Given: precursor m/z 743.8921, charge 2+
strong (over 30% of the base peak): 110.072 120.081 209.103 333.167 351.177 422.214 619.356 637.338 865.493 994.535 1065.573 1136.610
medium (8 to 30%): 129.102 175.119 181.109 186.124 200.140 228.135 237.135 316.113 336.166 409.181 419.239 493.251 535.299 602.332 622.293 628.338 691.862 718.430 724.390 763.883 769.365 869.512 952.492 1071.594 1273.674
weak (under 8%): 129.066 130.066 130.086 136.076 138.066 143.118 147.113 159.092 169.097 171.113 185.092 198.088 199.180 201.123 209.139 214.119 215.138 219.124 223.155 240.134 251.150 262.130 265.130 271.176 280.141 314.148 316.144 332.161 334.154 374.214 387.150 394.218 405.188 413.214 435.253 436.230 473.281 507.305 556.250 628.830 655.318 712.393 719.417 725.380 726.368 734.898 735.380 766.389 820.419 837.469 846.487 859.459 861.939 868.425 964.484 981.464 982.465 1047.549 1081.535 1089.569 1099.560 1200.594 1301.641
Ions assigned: {"175.119": "y1 +R", "619.356": "y5", "718.430": "y6 +V", "865.493": "y7 +F", "994.535": "y8 +E", "1065.573": "y9 +A", "1136.610": "y10 +A", "1273.674": "y11 +H", "637.338": "y11 2+", "214.119": "b2 +NV", "351.177": "b3 +H", "422.214": "b4 +A", "493.251": "b5 +A", "622.293": "b6 +E", "769.365": "b7 +F", "868.425": "b8 +V", "271.176": "y2-NH3", "602.332": "y5-NH3", "628.338": "y11-H2O 2+", "628.830": "y11-NH3 2+", "333.167": "b3-H2O", "334.154": "b3-NH3", "405.188": "b4-NH3", "186.124": "a2", "394.218": "a4", "735.380": "precursor-NH3 2+", "181.109": "internal HA-CO", "185.092": "internal PS", "209.103": "internal HA", "209.139": "internal VH-CO", "237.135": "internal VH", "280.141": "internal HAA", "314.148": "internal PSF-H2O", "332.161": "internal PSF", "409.181": "internal HAAE", "110.072": "imm H", "120.081": "imm F"}
Proposed sequence: NVHAAEFVPSFLR, very high, 99%
PTMs: none
Precursor mass error: -2.2 ppm
Species: Homo sapiens

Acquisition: Sample source (organism): Homo sapiens. Fragmentation was carried out by HCD.